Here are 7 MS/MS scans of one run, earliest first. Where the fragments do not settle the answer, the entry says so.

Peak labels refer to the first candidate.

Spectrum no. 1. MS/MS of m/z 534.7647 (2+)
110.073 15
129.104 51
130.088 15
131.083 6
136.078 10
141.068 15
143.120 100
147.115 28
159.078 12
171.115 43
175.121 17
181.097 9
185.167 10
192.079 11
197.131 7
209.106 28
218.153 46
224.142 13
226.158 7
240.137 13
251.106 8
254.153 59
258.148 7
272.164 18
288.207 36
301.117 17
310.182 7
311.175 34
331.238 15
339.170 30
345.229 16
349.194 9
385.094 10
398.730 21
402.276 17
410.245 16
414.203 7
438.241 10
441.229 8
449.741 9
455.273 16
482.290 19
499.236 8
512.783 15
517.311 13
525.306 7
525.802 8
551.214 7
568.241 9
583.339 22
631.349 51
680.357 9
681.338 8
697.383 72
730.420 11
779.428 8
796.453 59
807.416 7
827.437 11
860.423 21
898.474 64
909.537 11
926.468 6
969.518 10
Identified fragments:
175.121: y1+
288.207: y2+
631.349: y5+
860.423: y7+
209.106: b2+
110.073: imm. H
Peptide call: AHNS(fo)LDDLR
Posterior probability: 40%
Other possibilities: something unlisted (confidence 60%)
Neutral mass: 1067.515 Da

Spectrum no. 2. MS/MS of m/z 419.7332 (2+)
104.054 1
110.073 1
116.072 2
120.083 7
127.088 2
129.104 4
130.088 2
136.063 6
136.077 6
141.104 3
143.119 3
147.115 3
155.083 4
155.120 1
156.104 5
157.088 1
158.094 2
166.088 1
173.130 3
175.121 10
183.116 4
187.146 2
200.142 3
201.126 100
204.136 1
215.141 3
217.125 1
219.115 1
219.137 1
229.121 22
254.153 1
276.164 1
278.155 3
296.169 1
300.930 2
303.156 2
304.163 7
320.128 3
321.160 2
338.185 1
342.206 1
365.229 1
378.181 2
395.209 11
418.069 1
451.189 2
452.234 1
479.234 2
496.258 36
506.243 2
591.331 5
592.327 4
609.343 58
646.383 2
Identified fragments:
175.121: y1+
338.185: y2+
395.209: y3+
496.258: y4+
609.343: y5+
229.121: b2+
342.206: b3+
158.094: y1-NH3+
321.160: y2-NH3+
378.181: y3-NH3+
479.234: y4-NH3+
591.331: y5-H2O+
296.169: y5-H2O++
201.126: a2+
187.146: int(LT-CO)
215.141: int(LT)
136.077: imm. Y
Peptide call: DILTGYR selected as M+1
Posterior probability: 99%
Elemental formula: C37H60N10O12 | Matched intensity: 74% | Bond coverage: 5 of 6 | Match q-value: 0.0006 | Neutral mass: 837.452 Da (M+1 peak)

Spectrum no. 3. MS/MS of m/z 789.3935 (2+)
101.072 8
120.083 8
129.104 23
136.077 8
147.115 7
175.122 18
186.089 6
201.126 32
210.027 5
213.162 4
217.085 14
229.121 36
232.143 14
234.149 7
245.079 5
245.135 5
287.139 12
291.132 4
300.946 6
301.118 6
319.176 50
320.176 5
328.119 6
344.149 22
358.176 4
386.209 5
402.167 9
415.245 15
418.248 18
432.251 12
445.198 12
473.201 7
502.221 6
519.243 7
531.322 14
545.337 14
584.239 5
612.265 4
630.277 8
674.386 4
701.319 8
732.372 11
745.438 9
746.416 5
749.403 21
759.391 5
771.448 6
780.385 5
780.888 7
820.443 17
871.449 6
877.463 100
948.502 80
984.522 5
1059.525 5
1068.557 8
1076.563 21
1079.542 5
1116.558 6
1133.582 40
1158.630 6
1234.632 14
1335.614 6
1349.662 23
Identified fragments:
175.122: y1+
232.143: y2+
319.176: y3+
418.248: y4+
749.403: y6+
820.443: y7+
877.463: y8+
948.502: y9+
1076.563: y10+
1133.582: y11+
1234.632: y12+
1349.662: y13+
229.121: b2+
344.149: b3+
445.198: b4+
502.221: b5+
630.277: b6+
701.319: b7+
732.372: y6-NH3+
1059.525: y10-NH3+
1116.558: y11-NH3+
612.265: b6-H2O+
201.126: a2+
780.385: prec-H2O++
186.089: int(GQ)
213.162: int(LV)
217.085: int(DT)
245.079: int(ED)
287.139: int(TGQ)
358.176: int(TGQA)
402.167: int(DTGQ)
101.072: imm. Q
780.888: prec-H2O++ isotope
Peptide call: VEDTGQAGAW(diox)LVSGR
Posterior probability: 90%
Elemental formula: C66H104N20O25 | Matched intensity: 73% | Bond coverage: 12 of 14 | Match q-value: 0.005 | Neutral mass: 1576.772 Da

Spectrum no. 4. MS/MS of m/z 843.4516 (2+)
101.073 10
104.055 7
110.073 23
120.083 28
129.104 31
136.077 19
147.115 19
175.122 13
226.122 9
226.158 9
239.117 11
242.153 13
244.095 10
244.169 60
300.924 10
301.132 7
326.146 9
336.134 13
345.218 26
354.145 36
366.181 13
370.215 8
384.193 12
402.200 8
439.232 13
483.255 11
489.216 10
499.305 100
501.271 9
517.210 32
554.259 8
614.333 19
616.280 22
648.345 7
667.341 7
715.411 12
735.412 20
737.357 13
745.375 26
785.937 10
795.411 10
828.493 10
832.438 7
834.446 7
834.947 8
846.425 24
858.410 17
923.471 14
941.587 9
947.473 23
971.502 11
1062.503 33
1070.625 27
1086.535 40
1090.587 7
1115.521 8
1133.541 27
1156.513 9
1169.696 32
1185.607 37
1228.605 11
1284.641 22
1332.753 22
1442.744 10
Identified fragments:
147.115: y1+
244.169: y2+
345.218: y3+
715.411: y6+
828.493: y7+
941.587: y8+
1070.625: y9+
1169.696: y10+
1332.753: y11+
735.412: y12++
785.937: y13++
354.145: b3+
517.210: b4+
616.280: b5+
858.410: b7+
971.502: b8+
1228.605: b10+
1442.744: b12+
129.104: y1-H2O+
226.158: y2-H2O+
336.134: b3-H2O+
326.146: a3+
489.216: a4+
834.446: prec-H2O++
834.947: prec-NH3++
101.073: imm. Q
110.073: imm. H
136.077: imm. Y
Peptide call: N(deam)THYVELIQEITPK
Posterior probability: 99%
Elemental formula: C76H120N18O25 | Matched intensity: 46% | Bond coverage: 12 of 13 | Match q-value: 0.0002 | Neutral mass: 1684.889 Da

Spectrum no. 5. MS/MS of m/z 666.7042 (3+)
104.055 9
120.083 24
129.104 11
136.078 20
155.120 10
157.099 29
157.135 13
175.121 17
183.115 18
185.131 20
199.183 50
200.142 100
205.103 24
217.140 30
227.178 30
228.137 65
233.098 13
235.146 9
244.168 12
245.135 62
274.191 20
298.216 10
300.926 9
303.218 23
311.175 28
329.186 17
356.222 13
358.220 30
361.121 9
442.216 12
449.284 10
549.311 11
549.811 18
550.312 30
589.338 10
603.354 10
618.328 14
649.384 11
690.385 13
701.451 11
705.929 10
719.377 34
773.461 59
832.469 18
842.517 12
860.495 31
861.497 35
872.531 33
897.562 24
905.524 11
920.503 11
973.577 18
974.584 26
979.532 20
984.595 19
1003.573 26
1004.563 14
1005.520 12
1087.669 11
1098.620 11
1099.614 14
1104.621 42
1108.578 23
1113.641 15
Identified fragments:
175.121: y1+
303.218: y2+
897.562: y8+
449.284: y8++
984.595: y9+
1113.641: y10+
649.384: y12++
705.929: y13++
228.137: b2+
200.142: a2+
298.216: int(LAL)
361.121: int(N(deam)NM)
104.055: imm. M
Peptide call: NLN(deam)NMLALESPVAVIDKR
Posterior probability: 45%
Other possibilities: NLNN(deam)MLALESPVAVIDKR (confidence 40%); something unlisted (confidence 15%)
Neutral mass: 1997.091 Da

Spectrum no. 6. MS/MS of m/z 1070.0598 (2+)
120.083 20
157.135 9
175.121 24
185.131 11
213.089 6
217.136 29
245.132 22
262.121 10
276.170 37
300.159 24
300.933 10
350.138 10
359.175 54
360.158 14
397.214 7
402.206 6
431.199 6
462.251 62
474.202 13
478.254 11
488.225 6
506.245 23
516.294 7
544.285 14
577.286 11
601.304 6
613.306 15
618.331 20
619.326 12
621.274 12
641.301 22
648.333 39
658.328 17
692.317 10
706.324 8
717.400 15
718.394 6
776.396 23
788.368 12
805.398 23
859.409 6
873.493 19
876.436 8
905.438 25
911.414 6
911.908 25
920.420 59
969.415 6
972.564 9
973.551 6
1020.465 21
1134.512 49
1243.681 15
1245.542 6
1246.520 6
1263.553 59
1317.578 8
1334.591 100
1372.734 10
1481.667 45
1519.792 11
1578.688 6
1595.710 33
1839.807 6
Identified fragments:
618.331: y7+
717.400: y8+
873.493: y10+
972.564: y11+
1243.681: y14+
1372.734: y15+
1519.792: y16+
544.285: y6-NH3+
601.304: b6-H2O+
120.083: imm. F
Peptide call: GISFDVFEGDVVGVVGVNGSGK selected as M+1
Posterior probability: 90%
Elemental formula: C95H148N24O32 | Matched intensity: 11% | Bond coverage: 7 of 21 | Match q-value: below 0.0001 | Neutral mass: 2138.105 Da (M+1 peak)

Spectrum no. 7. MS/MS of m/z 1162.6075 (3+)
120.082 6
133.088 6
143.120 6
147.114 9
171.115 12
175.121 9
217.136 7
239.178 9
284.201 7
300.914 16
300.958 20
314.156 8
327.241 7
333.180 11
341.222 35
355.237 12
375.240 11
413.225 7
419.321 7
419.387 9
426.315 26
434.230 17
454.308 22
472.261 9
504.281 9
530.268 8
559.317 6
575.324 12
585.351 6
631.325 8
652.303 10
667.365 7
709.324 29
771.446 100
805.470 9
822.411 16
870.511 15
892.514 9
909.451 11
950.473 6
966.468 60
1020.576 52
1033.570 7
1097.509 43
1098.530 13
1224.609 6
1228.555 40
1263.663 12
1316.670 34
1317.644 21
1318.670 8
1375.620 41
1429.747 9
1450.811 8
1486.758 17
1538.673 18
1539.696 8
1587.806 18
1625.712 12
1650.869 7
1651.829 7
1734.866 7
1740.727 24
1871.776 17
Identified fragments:
175.121: y1+
375.240: y3+
504.281: y4+
575.324: y5+
771.446: y7+
870.511: y8+
1033.570: y9+
1316.670: y12+
1429.747: y13+
1486.758: y14+
1587.806: y15+
1734.866: y16+
805.470: b6+
892.514: b7+
1020.576: b8+
559.317: b9++
1450.811: b12+
1650.869: b14+
909.451: y17-H2O++
1224.609: y23-H2O++
667.365: b11-H2O++
120.082: imm. F
Peptide call: RIQFFLSQPFSVAETFTGIN(-nh3)GEYVPVAETVR
Posterior probability: 70%
Other possibilities: something unlisted (confidence 30%)
Neutral mass: 3484.801 Da

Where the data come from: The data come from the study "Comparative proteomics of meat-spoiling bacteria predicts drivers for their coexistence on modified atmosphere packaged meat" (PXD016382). Sample details: material: bacterial cells; medium: meat simulation medium; time: exponential growth phase. The proteins underwent trypsin digestion. Instrument: Q Exactive HF-X (fragmentation by HCD).